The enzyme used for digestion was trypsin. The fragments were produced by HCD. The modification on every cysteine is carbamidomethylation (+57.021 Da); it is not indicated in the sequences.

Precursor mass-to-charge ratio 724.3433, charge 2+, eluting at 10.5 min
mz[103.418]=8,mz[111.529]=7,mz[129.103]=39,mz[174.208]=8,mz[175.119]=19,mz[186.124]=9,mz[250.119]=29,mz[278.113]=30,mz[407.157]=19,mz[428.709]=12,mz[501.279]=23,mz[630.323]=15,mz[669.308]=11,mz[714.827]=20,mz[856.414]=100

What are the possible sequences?
NYEGKPEEPTQR, high, 99%

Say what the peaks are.
* 856.414 = y7
* 278.113 = b2
* 250.119 = a2
* 501.279 = y4
* 175.119 = y1
* 407.157 = b3
* 630.323 = y5
* 428.709 = y7++
* 186.124 = int(GK)

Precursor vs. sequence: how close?
Calculation gives m/z 724.3442, hence an error of -1.3 ppm.

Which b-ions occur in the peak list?
b2 and b3.

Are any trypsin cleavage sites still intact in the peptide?
None.

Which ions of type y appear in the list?
y1, y4, y5 and y7.